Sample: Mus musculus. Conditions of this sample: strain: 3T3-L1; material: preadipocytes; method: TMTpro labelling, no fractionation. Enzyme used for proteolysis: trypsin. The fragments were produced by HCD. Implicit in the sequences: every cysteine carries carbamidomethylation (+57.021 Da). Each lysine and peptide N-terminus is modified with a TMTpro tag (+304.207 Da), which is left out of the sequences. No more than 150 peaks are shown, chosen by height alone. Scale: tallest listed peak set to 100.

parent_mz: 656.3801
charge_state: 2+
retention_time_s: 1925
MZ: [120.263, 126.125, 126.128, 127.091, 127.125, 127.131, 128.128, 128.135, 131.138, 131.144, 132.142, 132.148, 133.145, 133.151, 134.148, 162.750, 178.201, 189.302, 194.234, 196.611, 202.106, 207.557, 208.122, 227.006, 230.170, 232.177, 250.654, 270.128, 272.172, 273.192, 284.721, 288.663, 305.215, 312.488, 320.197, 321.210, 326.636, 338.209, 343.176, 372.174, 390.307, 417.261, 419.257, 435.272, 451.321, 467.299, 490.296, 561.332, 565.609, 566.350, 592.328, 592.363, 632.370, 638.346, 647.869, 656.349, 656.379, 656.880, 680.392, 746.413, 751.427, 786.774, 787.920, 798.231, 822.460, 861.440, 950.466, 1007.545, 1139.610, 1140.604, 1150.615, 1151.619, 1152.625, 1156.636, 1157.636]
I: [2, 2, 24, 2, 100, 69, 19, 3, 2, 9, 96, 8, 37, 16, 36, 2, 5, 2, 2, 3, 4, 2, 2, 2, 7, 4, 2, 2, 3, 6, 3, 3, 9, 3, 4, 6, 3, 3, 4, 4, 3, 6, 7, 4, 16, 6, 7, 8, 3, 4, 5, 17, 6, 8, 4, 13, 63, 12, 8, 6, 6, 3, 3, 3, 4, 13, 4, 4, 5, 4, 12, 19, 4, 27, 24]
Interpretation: NAAANDK (confidence 99%)
Modifications: only the fixed ones; Theoretical neutral mass: 1310.7440 Da; Bond coverage: 6 of 6; Protein match: Cytoplasmic dynein 1 heavy chain 1 (Dync1h1, Q9JHU4); Position in protein: 3231-3237; Taxon: Mus musculus; Neutral mass: 1310.746 Da
Ion assignments:
- 451.321: y1 +K
- 566.350: y2 +D
- 680.392: y3 +N
- 751.427: y4 +A
- 822.460: y5 +A
- 419.257: b1 +N
- 490.296: b2 +A
- 561.332: b3 +A
- 632.370: b4 +A
- 746.413: b5 +N
- 861.440: b6 +D
- 647.869: parent-NH3^2
- 656.379: parent^2
- 305.215: whole tag
- 126.125: reporter ion
- 126.128: reporter ion
- 127.125: reporter ion
- 127.131: reporter ion
- 128.128: reporter ion
- 128.135: reporter ion
- 131.138: reporter ion
- 131.144: reporter ion
- 132.142: reporter ion
- 132.148: reporter ion
- 133.145: reporter ion
- 133.151: reporter ion
- 134.148: reporter ion
- 656.880: parent^2 13C